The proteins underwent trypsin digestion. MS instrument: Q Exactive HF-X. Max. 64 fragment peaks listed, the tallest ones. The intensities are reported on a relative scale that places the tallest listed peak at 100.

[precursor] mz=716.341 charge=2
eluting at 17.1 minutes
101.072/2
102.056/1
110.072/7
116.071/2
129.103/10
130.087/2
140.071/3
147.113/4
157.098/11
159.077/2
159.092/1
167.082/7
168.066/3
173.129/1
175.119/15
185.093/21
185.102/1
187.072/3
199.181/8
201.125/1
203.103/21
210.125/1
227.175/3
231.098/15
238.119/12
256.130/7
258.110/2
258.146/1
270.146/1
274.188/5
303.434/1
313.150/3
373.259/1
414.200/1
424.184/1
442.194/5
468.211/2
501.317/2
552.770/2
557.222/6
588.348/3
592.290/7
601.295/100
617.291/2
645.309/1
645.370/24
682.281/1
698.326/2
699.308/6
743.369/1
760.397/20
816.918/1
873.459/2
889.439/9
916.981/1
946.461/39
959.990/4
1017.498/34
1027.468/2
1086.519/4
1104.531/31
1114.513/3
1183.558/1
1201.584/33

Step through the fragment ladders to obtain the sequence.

The precursor ion at m/z 716.341 carries charge 2+, so its neutral mass is 1430.667 Da.

From the C-terminus, the y series, with water plus one proton (19.018) as its origin:
y1 175.119: +156.101 = R
y2 274.188: +99.069 = V
y3 373.259: +99.071 = V
y4 501.317: +128.058 = Q
y5 588.348: +87.031 = S
y6 645.370: +57.022 = G
y7 760.397: +115.027 = D
y8 889.439: +129.042 = E
y9 946.461: +57.022 = G
y10 1017.498: +71.037 = A
y11 1104.531: +87.033 = S
y12 1201.584: +97.053 = P
From the final y ion to the whole peptide (MH+): 230.09 = maybe E + T, or M + V; order not shown

Reading, N- to C-terminus: [230.09]PSAGEDGSQVVR (unresolved stretches are given as masses).

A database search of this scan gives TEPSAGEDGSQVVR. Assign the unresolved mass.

230.09 Da is TE, whose residues add up to 230.090.
Peptide mass: 1430.664 Da (calculated).

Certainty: almost certain
Ion assignments: y(1) (175.119) | y(2) (274.188) | y(3) (373.259) | y(4) (501.317) | y(5) (588.348) | y(6) (645.370) | y(7) (760.397) | y(8) (889.439) | y(9) (946.461) | y(10) (1017.498) | y(11) (1104.531) | y(11)(2+) (552.770) | y(12) (1201.584) | y(12)(2+) (601.295) | b(2) (231.098) | y(7)-NH3 (743.369) | y(11)-H2O (1086.519) | y(12)-H2O(2+) (592.290) | b(5)-H2O (468.211) | a(2) (203.103) | internal-PS-CO (157.098) | internal-SA (159.077) | internal-PS-H2O (167.082) | internal-PS (185.093) | internal-GE (187.072) | internal-PSA-H2O (238.119) | internal-PSA (256.130) | internal-AGE (258.110) | internal-PSAG (313.150) | internal-PSAGE (442.194) | internal-PSAGED (557.222) | immonium Q (101.072) | immonium E (102.056)